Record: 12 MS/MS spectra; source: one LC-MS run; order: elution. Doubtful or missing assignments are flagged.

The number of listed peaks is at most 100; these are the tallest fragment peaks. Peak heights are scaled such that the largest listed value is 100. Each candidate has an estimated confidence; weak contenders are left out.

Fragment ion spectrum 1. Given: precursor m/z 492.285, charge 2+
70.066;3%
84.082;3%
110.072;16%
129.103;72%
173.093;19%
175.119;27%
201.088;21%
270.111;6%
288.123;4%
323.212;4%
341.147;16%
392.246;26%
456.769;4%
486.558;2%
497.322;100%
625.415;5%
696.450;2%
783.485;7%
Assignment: AESAKPPKR, probability 99%
Peak annotations: 70.07 = imm P, 84.08 = imm K-NH3, 173.09 = a_2+, 175.12 = y_1+, 201.09 = b_2+, 270.11 = b_3-H2O+, 288.12 = b_3+, 341.15 = b_4-H2O+, 392.25 = y_7++, 456.77 = y_8++, 497.32 = y_4+, 625.42 = y_5+, 696.45 = y_6+, 783.49 = y_7+

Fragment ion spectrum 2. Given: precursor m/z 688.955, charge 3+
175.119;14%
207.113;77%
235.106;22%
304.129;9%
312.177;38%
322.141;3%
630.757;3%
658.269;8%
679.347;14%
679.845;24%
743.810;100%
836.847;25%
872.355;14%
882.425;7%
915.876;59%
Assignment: AYSAGEPEAC[+57.0215]KQDHC[+57.0215]ADR, probability 90%
Peak annotations: 175.12 = y_1+, 207.11 = a_2+, 235.11 = b_2+, 304.13 = b_3-H2O+, 322.14 = b_3+, 630.76 = y_10++, 658.27 = y_5+, 743.81 = y_12++, 836.85 = y_14++, 872.36 = y_15++, 915.88 = y_16++

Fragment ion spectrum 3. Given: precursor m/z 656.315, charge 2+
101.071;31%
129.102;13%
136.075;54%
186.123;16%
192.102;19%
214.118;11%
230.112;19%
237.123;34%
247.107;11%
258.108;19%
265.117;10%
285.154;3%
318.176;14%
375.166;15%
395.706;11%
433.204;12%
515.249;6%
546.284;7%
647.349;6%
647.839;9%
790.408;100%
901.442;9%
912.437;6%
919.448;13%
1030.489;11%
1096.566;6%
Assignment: YTQEPFLDNGK, probability 99%
Peak annotations: 101.07 = imm Q, 129.10 = y_1-H2O+, 136.08 = imm Y, 186.12 = y_2-H2O+, 230.11 = int(TQ), 237.12 = a_2+, 247.11 = b_2-H2O+, 258.11 = int(QE), 265.12 = b_2+, 318.18 = y_3+, 375.17 = b_3-H2O+, 395.71 = y_7++, 433.20 = y_4+, 515.25 = y_9-H2O++, 546.28 = y_5+, 790.41 = y_7+, 901.44 = y_8-H2O+, 919.45 = y_8+, 1030.49 = y_9-NH3+

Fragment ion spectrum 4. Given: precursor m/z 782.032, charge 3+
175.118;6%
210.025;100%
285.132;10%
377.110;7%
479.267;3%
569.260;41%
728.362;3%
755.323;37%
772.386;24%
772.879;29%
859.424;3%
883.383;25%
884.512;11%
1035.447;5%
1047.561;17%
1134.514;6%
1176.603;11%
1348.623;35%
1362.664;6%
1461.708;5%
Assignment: SC[+57.0215]ELPRYEVVDIQGEPHC[+57.0215]R, probability 90%
Peak annotations: 175.12 = y_1+, 285.13 = y_4++, 377.11 = b_3+, 569.26 = y_4+, 755.32 = y_6+, 883.38 = y_7+, 1035.45 = b_8+, 1134.51 = b_9+, 1348.62 = b_11+, 1461.71 = b_12+

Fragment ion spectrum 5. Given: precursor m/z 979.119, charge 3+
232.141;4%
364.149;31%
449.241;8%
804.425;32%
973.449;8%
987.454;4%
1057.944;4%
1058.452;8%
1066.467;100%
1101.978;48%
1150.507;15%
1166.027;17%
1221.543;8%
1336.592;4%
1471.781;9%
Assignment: FTDIQKAPGGEGFNHWYHC[+57.0215]VVMEGR, probability 90%
Peak annotations: 232.14 = y_2+, 364.15 = b_3+, 804.43 = b_7+, 973.45 = precursor-NH3+++, 987.45 = y_8+, 1057.94 = y_18-NH3++, 1058.45 = y_18-NH3++ 13C, 1066.47 = y_18++, 1101.98 = y_19++, 1150.51 = y_9+, 1166.03 = y_20++, 1221.54 = y_21-NH3++, 1336.59 = y_10+

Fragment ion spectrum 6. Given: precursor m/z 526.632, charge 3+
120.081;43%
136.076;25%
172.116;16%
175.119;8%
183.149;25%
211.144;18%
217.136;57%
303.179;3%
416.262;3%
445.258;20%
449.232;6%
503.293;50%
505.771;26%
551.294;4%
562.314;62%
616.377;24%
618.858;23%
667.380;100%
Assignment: MLPLLLASSSAYRR, probability 90%
Peak annotations: 136.08 = imm Y, 175.12 = y_1+, 183.15 = int(LP-CO), 211.14 = int(LP), 217.14 = a_2+, 445.26 = y_12+++, 449.23 = y_8++, 505.77 = y_9++, 562.31 = y_10++, 618.86 = y_11++, 667.38 = y_12++

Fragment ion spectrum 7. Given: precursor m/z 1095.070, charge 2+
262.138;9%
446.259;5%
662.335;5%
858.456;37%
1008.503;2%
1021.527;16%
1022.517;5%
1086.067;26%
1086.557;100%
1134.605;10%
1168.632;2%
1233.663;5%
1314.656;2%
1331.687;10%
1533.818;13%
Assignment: QLADEVGDKVLYPVSEAIDK, probability 90%
Peak annotations: 262.14 = y_2+, 446.26 = y_4+, 662.34 = y_6+, 858.46 = y_8+, 1021.53 = y_9+, 1022.52 = y_19-NH3++, 1086.07 = precursor-H2O++, 1086.56 = precursor-NH3++, 1134.61 = y_10+, 1168.63 = b_11+, 1233.66 = y_11+, 1314.66 = b_12-NH3+, 1331.69 = b_12+, 1533.82 = y_14+

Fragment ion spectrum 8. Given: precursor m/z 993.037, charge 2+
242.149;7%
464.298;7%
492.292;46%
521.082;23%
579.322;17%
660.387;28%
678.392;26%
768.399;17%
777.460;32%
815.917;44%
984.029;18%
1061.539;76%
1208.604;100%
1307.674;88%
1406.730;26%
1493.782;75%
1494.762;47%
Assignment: IGAIHSVVFGGFSPEALAGR, probability 90%
Peak annotations: 242.15 = b_3+, 464.30 = a_5+, 492.29 = b_5+, 579.32 = b_6+, 660.39 = b_7-H2O+, 678.39 = b_7+, 777.46 = b_8+, 815.92 = y_16++, 984.03 = precursor-H2O++, 1061.54 = y_11+, 1208.60 = y_12+, 1307.67 = y_13+, 1406.73 = y_14+, 1493.78 = y_15+

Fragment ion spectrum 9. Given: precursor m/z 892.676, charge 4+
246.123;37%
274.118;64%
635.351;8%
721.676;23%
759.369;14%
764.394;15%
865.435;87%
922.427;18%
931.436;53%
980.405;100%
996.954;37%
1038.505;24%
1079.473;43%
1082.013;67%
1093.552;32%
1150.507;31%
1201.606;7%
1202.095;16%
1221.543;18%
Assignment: AAFEHAQAHQQLANWSAMLGLAAAVSQDDTMQR, probability 90%
Peak annotations: 246.12 = int(WS-CO), 274.12 = int(WS), 721.68 = b_20+++, 759.37 = b_14++, 922.43 = b_17-H2O++, 931.44 = b_17++, 980.41 = y_8+, 996.95 = b_18++, 1079.47 = y_9+, 1082.01 = b_20++, 1150.51 = y_10+, 1221.54 = y_11+

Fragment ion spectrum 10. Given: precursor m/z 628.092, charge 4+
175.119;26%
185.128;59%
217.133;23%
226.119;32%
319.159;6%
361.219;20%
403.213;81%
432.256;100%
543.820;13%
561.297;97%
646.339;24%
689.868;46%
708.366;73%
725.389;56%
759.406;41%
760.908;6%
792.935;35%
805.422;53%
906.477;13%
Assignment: AIAPQAEIILLHAYEAPFEASVR, probability 90%
Peak annotations: 175.12 = y_1+, 185.13 = b_2+, 226.12 = int(PQ), 361.22 = y_3+, 403.21 = y_7++, 432.26 = y_4+, 561.30 = y_5+, 708.37 = y_6+, 805.42 = y_7+

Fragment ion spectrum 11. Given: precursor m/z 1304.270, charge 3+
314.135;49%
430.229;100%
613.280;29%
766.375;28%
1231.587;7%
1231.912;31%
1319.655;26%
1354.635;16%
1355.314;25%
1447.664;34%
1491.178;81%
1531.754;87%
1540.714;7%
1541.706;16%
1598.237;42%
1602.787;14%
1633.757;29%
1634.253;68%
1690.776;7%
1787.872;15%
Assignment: MSPTDLADVSGYTYTYLMNGQAPDGNWTGVFKPGEK, probability 90%
Peak annotations: 314.14 = int(PTD), 430.23 = y_4+, 613.28 = int(PTDLAD), 766.38 = y_14++, 1319.66 = y_12+, 1447.66 = y_26++, 1491.18 = y_27++, 1531.75 = y_14+, 1540.71 = y_28++, 1598.24 = y_29++, 1602.79 = y_15+, 1633.76 = y_30++, 1634.25 = y_30++ 13C, 1787.87 = y_17+

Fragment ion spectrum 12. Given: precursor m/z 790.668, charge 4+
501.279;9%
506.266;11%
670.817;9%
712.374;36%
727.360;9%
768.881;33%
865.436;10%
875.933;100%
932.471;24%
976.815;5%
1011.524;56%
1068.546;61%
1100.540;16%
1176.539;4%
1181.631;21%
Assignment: RLIKTDFMAAFEDVDLILGPTTPNPAWK, probability 60% or something unlisted, probability 40%
Peak annotations: 501.28 = y_4+, 506.27 = y_9++, 712.37 = y_6+, 1011.52 = y_9+, 1068.55 = y_10+, 1181.63 = y_11+

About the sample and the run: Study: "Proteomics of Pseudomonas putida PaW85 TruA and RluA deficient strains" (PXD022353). Derived from Pseudomonas putida KT2440. Digestion was done with trypsin. The measurements were made on LTQ Orbitrap XL.